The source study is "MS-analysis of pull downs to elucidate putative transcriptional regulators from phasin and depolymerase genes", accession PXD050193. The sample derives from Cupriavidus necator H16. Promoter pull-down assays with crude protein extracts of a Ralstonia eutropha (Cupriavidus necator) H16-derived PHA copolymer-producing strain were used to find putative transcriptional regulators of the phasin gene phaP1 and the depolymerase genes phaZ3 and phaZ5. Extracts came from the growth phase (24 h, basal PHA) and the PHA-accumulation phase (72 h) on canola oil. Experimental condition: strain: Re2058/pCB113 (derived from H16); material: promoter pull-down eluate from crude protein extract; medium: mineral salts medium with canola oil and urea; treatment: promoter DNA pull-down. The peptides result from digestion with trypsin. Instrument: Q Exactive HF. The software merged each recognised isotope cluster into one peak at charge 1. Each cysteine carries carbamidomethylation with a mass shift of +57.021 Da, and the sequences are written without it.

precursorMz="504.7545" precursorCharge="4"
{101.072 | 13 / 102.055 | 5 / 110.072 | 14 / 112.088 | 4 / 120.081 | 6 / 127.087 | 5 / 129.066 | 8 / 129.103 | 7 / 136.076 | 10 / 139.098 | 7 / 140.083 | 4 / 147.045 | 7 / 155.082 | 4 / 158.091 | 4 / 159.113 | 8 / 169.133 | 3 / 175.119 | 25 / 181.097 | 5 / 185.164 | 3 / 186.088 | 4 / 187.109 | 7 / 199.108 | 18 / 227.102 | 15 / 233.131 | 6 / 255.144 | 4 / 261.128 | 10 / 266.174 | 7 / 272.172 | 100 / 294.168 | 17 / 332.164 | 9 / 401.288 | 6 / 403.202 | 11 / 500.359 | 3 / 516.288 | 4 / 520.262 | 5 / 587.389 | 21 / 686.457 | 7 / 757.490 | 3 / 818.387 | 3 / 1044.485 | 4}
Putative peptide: M[Oxidation]LAAIGQPELVDTHHDPR [0.90]
Calculated mass: 2014.9895 Da | Intensity explained: 60% | Measured neutral mass: 2014.989 Da | Order not fixed by the main ion series: M1-L2, G6-D16
Peak assignments: y2+ 272.172; y1+ 175.119; internal PE-CO 199.108; internal PE 227.102; imm(H) 110.072; imm(Q) 101.072; b4+ 403.202; b2+ 261.128; b3+ 332.164; a2+ 233.131; imm(E) 102.055; internal GQ 186.088; imm(R-NH3) 112.088; y2-NH3+ 255.144; y1-NH3+ 158.091; b5+ 516.288